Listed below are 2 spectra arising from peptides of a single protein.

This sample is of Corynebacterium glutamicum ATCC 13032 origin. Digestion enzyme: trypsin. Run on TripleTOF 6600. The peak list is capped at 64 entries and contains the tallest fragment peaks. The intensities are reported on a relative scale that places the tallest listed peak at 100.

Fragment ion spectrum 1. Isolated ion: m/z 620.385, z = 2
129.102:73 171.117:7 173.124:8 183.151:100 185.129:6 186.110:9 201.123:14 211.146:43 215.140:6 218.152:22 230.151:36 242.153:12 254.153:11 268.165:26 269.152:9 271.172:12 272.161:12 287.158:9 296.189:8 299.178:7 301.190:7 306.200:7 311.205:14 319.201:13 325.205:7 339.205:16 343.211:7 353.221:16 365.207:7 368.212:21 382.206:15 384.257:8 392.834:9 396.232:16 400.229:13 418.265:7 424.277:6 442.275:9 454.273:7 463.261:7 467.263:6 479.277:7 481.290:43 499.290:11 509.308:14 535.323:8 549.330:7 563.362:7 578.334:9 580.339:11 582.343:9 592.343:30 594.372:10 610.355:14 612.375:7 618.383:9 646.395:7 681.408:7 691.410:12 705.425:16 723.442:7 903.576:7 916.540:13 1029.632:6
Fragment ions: y2 = 218.152, y3 = 319.201, y4 = 418.265, y6 = 618.383, y10 = 916.540, y11 = 1029.632, b2 = 211.146, b6 = 509.308, b8 = 723.442, y2-NH3 = 201.123, y3-H2O = 301.190, b8-H2O = 705.425, b10-H2O = 903.576, a2 = 183.151, internal LGA = 242.153, internal GLT-H2O = 254.153, internal PLG = 268.165, internal GLT = 272.161, internal PLGA = 339.205
Possible sequences:
* LPLGAGLTVVTKA, 99%

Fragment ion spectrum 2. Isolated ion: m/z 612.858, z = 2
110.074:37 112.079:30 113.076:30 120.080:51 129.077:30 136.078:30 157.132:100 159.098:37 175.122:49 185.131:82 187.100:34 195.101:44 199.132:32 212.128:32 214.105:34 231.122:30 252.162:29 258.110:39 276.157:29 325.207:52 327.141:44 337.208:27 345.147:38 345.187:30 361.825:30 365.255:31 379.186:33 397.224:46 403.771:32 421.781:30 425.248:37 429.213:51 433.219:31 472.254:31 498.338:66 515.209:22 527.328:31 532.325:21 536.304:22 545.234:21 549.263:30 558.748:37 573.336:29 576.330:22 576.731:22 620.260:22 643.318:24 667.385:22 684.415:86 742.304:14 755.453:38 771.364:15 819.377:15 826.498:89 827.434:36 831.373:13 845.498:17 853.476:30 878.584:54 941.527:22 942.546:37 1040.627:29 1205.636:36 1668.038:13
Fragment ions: y1 = 175.122, y4 = 498.338, y5 = 684.415, y6 = 755.453, y7 = 826.498, y8 = 941.527, b2 = 185.131, y5-NH3 = 667.385, a2 = 157.132, internal DAA = 258.110, internal WPL = 397.224
Possible sequences:
* ALVDAAWPLLR, 99%

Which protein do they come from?
Methyltransferase (Cgl1119, Q8NRD3).

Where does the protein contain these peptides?
ALVDAAWPLLR (144-154), LPLGAGLTVVTKA (201-213).

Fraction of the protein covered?
Coverage: 24 of 213 residues, 11%.